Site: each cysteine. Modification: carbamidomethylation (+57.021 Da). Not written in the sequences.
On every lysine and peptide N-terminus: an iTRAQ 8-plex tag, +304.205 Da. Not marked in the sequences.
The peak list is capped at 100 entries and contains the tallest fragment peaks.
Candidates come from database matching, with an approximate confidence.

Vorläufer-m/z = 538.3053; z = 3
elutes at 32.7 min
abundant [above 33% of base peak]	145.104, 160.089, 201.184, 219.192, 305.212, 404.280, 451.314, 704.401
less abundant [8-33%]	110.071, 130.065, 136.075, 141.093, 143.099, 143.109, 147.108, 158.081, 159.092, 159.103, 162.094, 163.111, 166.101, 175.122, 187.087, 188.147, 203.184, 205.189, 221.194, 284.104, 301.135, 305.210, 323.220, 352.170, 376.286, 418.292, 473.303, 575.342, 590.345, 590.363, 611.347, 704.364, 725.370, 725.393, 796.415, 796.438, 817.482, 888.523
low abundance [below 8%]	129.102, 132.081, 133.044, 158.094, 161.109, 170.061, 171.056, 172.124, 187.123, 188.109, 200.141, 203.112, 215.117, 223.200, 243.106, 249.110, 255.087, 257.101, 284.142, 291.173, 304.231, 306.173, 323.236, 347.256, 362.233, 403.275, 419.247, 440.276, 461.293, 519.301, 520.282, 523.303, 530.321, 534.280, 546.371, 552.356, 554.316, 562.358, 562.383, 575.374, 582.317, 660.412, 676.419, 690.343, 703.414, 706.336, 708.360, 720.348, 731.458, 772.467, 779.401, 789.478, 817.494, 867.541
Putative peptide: VWNLANCK
Conf.: 99%
Modifications: only the fixed ones; Formula: C58[13C]14H117N19[15N]2O18S; Monoisotopic mass: 1611.9017 Da; Error: -4.7 ppm; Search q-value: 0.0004; Observed mass: 1611.894 Da
Explained peaks:
451.314  y(1)
611.347  y(2)
306.173  y(2) 2+
725.393  y(3)
796.438  y(4)
404.280  b(1)
590.363  b(2)
704.401  b(3)
817.482  b(4)
888.523  b(5)
708.360  y(3)-NH3
779.401  y(4)-NH3
376.286  a(1)
562.358  a(2)
676.419  a(3)
133.044  Imm-C(cam)
159.092  Imm-W
305.212  intact tag

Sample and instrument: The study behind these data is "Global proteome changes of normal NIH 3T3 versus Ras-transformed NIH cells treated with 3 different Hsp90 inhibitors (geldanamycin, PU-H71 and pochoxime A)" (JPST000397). The sample originates from Mus musculus. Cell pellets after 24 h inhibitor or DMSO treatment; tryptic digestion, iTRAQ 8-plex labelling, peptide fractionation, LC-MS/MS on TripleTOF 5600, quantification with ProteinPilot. The proteins underwent trypsin digestion. Instrument used: TripleTOF 5600.